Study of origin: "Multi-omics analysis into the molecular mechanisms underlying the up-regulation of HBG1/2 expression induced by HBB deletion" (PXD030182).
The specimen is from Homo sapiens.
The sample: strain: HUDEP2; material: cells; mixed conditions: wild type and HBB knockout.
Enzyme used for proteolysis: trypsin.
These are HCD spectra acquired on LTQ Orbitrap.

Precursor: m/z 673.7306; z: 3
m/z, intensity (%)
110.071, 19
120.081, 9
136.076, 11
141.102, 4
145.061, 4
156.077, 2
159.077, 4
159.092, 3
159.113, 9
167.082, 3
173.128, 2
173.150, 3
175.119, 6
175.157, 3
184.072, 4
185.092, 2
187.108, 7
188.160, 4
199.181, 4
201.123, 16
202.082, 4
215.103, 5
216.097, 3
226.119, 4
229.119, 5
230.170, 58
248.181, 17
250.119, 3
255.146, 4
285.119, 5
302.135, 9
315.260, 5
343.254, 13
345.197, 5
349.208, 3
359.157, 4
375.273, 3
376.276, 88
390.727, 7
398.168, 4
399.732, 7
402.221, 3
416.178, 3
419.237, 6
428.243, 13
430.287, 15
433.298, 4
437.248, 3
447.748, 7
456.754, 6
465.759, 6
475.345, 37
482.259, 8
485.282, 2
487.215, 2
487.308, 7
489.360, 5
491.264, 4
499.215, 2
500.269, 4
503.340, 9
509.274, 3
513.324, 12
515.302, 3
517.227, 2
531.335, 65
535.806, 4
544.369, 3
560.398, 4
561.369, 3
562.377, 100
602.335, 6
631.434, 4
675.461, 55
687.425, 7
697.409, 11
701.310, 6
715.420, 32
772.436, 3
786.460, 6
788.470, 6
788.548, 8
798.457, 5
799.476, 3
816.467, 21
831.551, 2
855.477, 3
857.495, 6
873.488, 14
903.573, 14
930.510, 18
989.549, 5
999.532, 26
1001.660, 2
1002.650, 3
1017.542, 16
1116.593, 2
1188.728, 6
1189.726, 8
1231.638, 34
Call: (tmt)-LSTPSTGGSVDIISVK(tmt) - high, 99%
Formula: C83[13C]8H157N19[15N]2O29
Calculated mass: 2018.1665 Da
Mass error: +1.7 ppm
Matched intensity: 73%
Cleavages seen: 14 of 15
Species: Homo sapiens
Observed mass: 2018.170 Da
Peak labels: int GS 145.061; int TG 159.077; int SV-CO 159.113; int PS-H2O 167.082; int IS-CO 173.128; int GGS-H2O 184.072; int PS 185.092; int SV 187.108; int IS 201.123; int GGS 202.082; int VD 215.103; int TGG 216.097; int DI 229.119; cleaved tag 230.170; int SVD 302.135; a1 315.260; b1 343.254; int GSVD 359.157; y1 376.276; b2 430.287; y2 475.345; int PSTGGS 487.215; a3 503.340; b3-H2O 513.324; b3 531.335; y3-H2O 544.369; y3 562.377; y4 675.461; a5 687.425; b5-H2O 697.409; b5 715.420; a6 788.470; y5 788.548; b6-H2O 798.457; b6 816.467; b7-H2O 855.477; b7 873.488; y6 903.573; b8 930.510; a9 989.549; b9-H2O 999.532; b9 1017.542; b11 1231.638